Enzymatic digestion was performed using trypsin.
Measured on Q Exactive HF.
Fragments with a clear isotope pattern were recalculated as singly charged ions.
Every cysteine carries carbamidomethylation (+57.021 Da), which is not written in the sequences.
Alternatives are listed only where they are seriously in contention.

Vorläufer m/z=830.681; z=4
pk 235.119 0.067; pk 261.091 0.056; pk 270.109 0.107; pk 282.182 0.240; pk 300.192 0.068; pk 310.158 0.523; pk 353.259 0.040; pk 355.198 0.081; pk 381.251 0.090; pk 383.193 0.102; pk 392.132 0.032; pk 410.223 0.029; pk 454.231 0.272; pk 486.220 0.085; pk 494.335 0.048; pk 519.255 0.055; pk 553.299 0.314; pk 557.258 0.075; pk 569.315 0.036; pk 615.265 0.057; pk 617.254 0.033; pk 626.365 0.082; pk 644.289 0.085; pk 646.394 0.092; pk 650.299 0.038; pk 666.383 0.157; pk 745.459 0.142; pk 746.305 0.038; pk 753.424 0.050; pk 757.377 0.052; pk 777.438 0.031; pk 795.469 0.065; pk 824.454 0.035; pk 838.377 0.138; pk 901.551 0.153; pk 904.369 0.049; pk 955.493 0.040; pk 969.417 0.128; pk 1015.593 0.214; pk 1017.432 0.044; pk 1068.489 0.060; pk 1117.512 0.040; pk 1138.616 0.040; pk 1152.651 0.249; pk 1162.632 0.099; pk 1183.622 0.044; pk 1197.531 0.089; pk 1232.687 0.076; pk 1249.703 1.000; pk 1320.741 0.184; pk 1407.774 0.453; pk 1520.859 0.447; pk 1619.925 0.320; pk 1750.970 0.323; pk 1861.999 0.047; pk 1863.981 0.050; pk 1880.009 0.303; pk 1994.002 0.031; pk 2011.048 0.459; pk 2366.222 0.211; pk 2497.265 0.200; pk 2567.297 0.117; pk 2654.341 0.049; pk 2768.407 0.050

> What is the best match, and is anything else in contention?
GDPLAVLSAMK(bio)MEMVISAPHNGVVSTLAVR
Match probability: 90%
Runners-up: none close

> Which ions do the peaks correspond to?
y6 646.39 | y7 745.46 | y9 901.55 | y10 1015.59 | y11 1152.65 | y12 1249.70 | y13 1320.74 | y14 1407.77 | y15 1520.86 | y16 1619.93 | y17 1750.97 | y18 1880.01 | y19 2011.05 | y22 2567.30 | y23 2654.34 | b3 270.11 | b4 383.19 | b5 454.23 | b6 553.30 | b7 666.38 | b9 824.45 | b10 955.49 | y12-NH3 1232.69 | y18-H2O 1862.00 | a4 355.20 | int PH 235.12 | int ME 261.09 | int PLA 282.18 | int VLS 300.19 | int PLAV 381.25 | int MEM 392.13 | int MK(bio) 486.22 | int PLAVL 494.34 | int AMK(bio) 557.26 | int K(bio)ME 615.27 | int SAMK(bio) 644.29 | int MK(bio)ME 746.31

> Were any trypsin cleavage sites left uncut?
No missed sites.

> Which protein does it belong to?
Pyruvate carboxylase (SMACR_05967, A0A8S8ZUM7), residues 1104 to 1133.